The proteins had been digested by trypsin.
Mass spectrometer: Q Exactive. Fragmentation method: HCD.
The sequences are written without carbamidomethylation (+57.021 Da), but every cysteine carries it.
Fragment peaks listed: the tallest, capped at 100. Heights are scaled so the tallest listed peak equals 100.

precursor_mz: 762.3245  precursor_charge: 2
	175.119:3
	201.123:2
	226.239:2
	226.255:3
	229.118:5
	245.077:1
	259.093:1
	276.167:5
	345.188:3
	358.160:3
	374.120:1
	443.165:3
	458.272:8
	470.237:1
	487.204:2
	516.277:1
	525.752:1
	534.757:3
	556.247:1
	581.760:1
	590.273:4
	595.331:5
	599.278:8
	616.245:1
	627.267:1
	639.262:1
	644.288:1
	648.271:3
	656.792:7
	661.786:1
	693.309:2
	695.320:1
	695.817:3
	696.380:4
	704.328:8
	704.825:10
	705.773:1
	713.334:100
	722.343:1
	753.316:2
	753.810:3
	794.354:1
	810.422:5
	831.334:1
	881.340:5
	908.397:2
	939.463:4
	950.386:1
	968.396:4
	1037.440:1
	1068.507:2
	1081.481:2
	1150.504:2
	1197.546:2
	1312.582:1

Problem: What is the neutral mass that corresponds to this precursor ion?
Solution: With 1.00728 as the proton mass, (m/z − 1.00728) × 2 = 1522.634 Da.

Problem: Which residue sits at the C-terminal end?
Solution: Arginine (R)

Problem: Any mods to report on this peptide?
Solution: Yes, this peptide has phosphorylation on S10.

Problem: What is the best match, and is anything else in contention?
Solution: LDEEENTHIS[+79.9663]TR [0.98]

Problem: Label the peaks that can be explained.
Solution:
m/z 175.119: y1
m/z 276.167: y2
m/z 443.165: y3
m/z 556.247: y4
m/z 693.309: y5
m/z 794.354: y6
m/z 908.397: y7
m/z 1037.440: y8
m/z 648.271: y10++
m/z 705.773: y11++
m/z 229.118: b2
m/z 358.160: b3
m/z 487.204: b4
m/z 616.245: b5
m/z 831.334: b7
m/z 968.396: b8
m/z 1081.481: b9
m/z 345.188: y3-H3PO4
m/z 458.272: y4-H3PO4
m/z 595.331: y5-H3PO4
m/z 696.380: y6-H3PO4
m/z 810.422: y7-H3PO4
m/z 939.463: y8-H3PO4
m/z 470.237: y8-H3PO4++
m/z 1068.507: y9-H3PO4
m/z 534.757: y9-H3PO4++
m/z 1197.546: y10-H3PO4
m/z 599.278: y10-H3PO4++
m/z 639.262: y10-H2O++
m/z 1312.582: y11-H3PO4
m/z 656.792: y11-H3PO4++
m/z 950.386: b8-H2O
m/z 1150.504: b10-H3PO4
m/z 201.123: a2
m/z 713.334: precursor-H3PO4++
m/z 753.316: precursor-H2O++
m/z 753.810: precursor-NH3++
m/z 245.077: int DE
m/z 259.093: int EE
m/z 374.120: int DEE